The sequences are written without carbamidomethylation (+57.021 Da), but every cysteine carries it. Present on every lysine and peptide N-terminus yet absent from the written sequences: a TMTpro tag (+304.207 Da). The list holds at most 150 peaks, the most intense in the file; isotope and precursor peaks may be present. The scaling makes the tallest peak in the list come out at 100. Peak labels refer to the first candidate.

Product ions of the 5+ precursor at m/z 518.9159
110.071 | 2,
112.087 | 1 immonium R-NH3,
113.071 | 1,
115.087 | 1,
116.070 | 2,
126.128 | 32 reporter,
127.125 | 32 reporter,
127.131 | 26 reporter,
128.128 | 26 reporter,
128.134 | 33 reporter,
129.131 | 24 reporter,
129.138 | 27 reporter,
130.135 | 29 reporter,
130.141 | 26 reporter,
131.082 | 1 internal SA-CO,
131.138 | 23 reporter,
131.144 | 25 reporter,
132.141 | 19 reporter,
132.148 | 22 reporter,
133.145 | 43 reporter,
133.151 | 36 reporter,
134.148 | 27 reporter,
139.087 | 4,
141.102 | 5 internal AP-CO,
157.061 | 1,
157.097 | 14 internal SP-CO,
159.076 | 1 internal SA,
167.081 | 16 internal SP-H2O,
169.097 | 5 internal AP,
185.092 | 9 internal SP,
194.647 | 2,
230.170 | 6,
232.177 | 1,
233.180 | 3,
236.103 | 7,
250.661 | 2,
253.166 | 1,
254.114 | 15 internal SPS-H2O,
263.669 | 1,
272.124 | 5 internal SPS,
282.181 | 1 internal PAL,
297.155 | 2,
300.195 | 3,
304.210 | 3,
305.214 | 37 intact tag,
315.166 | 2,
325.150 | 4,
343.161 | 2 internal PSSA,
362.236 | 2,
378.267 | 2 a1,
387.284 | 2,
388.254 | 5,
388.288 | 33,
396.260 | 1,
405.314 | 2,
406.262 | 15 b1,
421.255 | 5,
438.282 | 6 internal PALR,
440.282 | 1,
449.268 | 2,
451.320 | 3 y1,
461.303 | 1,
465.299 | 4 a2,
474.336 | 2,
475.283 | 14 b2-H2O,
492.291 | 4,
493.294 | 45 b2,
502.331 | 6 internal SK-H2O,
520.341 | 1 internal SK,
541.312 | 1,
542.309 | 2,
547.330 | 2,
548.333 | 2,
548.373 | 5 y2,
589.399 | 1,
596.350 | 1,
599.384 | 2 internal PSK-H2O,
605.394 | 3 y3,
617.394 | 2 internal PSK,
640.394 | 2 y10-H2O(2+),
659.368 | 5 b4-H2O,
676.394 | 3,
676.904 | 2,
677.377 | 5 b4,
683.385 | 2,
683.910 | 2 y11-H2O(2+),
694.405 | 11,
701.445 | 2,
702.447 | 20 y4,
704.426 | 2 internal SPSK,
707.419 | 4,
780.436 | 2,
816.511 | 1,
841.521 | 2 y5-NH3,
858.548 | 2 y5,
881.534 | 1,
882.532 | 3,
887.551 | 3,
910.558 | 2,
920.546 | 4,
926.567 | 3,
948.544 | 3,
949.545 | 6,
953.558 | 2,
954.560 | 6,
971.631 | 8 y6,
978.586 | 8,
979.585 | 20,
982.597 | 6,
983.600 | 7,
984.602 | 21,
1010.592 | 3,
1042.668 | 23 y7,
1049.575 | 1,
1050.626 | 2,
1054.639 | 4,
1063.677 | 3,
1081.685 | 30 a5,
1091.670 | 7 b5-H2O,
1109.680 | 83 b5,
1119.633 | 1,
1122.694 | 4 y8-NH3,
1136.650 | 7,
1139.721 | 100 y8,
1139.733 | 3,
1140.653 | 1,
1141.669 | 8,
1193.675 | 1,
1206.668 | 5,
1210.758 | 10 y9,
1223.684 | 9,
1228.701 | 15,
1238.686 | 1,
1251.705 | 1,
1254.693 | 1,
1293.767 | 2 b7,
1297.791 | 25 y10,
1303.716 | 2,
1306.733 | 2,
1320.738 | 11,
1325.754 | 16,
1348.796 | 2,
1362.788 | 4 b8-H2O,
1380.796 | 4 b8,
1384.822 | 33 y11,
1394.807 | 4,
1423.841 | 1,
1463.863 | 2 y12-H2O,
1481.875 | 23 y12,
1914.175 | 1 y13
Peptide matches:
- TSPSKPSSAPALRPGPK, 0.99
Theoretical neutral mass: 2589.5424 Da | Mass error: +0.3 ppm | Intensity explained: 76% | Protein: Microtubule-associated protein 4 (Map4, Q5M7W5) | Location: 760-776 | Protein's organism: Rattus norvegicus

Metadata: The sample originates from Rattus norvegicus. Proteins were digested with trypsin. Mass spectrometer used: Q Exactive HF.